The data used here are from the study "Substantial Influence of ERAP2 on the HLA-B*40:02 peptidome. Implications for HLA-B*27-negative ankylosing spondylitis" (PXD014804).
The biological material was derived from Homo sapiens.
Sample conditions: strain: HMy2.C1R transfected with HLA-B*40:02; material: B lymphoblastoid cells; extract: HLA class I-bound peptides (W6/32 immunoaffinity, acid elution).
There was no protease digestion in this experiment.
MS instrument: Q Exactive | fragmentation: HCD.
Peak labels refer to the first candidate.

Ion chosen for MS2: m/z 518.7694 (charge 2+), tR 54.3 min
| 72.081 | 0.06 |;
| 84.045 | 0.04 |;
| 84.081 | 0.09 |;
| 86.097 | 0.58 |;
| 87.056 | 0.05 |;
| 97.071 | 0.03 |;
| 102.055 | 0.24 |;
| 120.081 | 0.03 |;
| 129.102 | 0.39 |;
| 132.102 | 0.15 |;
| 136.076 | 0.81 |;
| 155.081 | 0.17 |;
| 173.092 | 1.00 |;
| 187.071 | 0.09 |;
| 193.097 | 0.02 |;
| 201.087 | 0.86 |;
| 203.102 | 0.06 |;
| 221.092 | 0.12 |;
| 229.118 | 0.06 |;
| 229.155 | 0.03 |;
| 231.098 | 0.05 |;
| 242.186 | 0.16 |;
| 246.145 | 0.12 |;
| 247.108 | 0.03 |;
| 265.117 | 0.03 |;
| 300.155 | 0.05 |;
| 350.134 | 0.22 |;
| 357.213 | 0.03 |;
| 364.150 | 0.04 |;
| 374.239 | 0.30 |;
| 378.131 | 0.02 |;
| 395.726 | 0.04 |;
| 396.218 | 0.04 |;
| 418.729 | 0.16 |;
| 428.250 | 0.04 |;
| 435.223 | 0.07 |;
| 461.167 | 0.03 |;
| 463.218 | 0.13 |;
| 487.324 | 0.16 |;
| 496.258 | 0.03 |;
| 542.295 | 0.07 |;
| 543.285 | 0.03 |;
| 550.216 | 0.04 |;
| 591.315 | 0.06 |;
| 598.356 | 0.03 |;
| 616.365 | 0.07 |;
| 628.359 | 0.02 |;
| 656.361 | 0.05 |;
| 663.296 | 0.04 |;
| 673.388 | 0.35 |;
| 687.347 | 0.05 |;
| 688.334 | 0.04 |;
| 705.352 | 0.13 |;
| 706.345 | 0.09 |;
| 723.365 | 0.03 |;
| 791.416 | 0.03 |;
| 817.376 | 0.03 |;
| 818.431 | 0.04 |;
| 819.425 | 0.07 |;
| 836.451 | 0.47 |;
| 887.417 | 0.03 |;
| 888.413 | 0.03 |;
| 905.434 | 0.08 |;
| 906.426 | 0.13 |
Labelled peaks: y1 +I 132.102, y2 +N 246.145, y3 +K 374.239, y4 +I 487.324, y5 +E 616.365, y6 +G 673.388, y7 +Y 836.451, y7^2 418.729, b2 +AE 201.087, b3 +Y 364.150, b5 +GE 550.216, b6 +I 663.296, b8 +KN 905.434, y2-NH3 229.118, y3-NH3 357.213, y5-H2O 598.356, y6-NH3 656.361, y7-NH3 819.425, b8-H2O 887.417, b8-NH3 888.413, a2 173.092, internal-GE 187.071, internal-YG-CO 193.097, internal-YG 221.092, internal-IK 242.186, internal-GEI 300.155, internal-EYG 350.134, internal-GEIK 428.250, internal-YGEI 463.218, immonium E-H2O 84.045, immonium K-NH3 84.081, immonium L/I 86.097, immonium N 87.056, immonium E 102.055, immonium Y 136.076
Possible identities: {"AEYGEIKNI": "99%"}
Calculated monoisotopic mass: 1035.5237 Da; Precursor mass error: +0.6 ppm; Explained intensity: 79%; Backbone bonds with an ion: 7 of 8; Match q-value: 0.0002; Precursor neutral mass: 1035.524 Da